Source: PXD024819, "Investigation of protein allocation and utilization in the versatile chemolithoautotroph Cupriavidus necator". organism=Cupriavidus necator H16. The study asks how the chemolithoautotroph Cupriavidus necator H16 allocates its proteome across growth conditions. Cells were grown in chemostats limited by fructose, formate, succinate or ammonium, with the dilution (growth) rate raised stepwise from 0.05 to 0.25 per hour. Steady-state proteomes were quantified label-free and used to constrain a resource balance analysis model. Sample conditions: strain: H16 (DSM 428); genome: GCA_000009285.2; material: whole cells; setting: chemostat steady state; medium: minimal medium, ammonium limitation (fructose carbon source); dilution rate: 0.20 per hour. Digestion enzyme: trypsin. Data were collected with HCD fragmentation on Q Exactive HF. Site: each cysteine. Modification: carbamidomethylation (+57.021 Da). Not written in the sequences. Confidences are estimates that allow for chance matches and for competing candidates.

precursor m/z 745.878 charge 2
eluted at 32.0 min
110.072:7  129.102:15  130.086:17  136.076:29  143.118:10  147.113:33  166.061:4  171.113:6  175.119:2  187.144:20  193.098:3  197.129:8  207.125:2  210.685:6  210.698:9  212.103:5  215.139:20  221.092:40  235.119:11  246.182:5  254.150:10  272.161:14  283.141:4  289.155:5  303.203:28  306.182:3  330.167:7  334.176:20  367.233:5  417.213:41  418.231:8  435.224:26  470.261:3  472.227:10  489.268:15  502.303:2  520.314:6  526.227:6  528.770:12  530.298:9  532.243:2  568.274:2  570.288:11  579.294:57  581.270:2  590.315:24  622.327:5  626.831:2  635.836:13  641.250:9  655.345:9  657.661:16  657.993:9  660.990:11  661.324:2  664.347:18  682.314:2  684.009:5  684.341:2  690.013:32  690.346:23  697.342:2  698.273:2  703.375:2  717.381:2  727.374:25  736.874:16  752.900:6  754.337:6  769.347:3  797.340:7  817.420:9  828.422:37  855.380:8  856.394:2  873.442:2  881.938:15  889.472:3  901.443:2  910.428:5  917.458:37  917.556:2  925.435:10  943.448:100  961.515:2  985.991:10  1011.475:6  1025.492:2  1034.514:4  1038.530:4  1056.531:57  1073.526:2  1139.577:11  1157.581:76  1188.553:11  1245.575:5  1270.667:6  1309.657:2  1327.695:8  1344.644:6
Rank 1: YGITIDTHTADGVK
Posterior probability: 99%
Monoisotopic mass: 1489.7413 Da
Intensity explained: 74%
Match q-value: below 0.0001
Neutral mass: 1489.741 Da
Peak assignments: imm(H) = 110.07, y1-H2O = 129.10, y1-NH3 = 130.09, imm(Y) = 136.08, int(GI-CO) = 143.12, y1 = 147.11, int(GI) = 171.11, int(IT-CO) = 187.14, a2 = 193.10, int(IT-H2O) = 197.13, int(IT) = 215.14, b2 = 221.09, y2 = 246.18, int(GIT-H2O) = 254.15, int(GIT) = 272.16, y3 = 303.20, a3 = 306.18, int(TID) = 330.17, b3 = 334.18, b4-H2O = 417.21, y4 = 418.23, b4 = 435.22, y9^2+ = 472.23, y5 = 489.27, y10^2+ = 528.77, b5-H2O = 530.30, y11-H2O^2+ = 570.29, y11^2+ = 579.29, y6 = 590.32, y12-H2O^2+ = 626.83, y12^2+ = 635.84, y13-H2O^2+ = 655.35, y13^2+ = 664.35, y7 = 727.37, precursor-H2O^2+ = 736.87, y8 = 828.42, a8 = 873.44, b8 = 901.44, y9-H2O = 925.44, y9 = 943.45, y10-H2O = 1038.53, y10 = 1056.53, b10 = 1073.53, y11-H2O = 1139.58, y11 = 1157.58, b11 = 1188.55, b12 = 1245.58, y12 = 1270.67, y13 = 1327.70, b13 = 1344.64